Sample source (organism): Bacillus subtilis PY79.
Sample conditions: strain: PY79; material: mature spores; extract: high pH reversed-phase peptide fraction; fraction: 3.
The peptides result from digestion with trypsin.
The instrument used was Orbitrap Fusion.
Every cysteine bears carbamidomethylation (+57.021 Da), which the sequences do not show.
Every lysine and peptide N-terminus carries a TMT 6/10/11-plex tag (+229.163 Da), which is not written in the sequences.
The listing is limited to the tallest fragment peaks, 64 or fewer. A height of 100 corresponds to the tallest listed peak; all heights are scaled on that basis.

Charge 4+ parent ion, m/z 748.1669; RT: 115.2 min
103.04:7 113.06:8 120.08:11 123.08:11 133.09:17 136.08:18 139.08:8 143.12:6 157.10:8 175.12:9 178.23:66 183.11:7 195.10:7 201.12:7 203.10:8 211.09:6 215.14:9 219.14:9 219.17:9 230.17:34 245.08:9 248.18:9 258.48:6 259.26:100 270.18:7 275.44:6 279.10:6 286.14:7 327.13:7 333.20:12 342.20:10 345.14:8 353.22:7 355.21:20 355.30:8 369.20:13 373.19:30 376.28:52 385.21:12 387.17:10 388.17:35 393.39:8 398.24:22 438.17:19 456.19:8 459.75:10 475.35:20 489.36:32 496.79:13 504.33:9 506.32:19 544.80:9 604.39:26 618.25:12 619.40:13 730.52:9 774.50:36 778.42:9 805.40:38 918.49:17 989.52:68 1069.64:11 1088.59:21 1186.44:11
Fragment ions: y1 +K 376.28, y2 +L 489.36, y3 +D 604.39, y5 +GL 774.50, b5 805.40, b6 +I 918.49, b7 +A 989.52, b8 +V 1088.59, int. GEV 286.14, int. EVI 342.20, int. TGGE 345.14, cleaved tag 230.17
Rank 1: AM(ox)LEDIAVLTGGEVITEDLGLDLK, 90%
PTMs: oxidation on M2
Formula: C126[13C]8H227N27[15N]2O44S
Monoisotopic mass: 2988.6347 Da
Explained intensity: 32%
Source protein: Chaperonin GroEL (groEL, P28598)
Precursor neutral mass: 2988.638 Da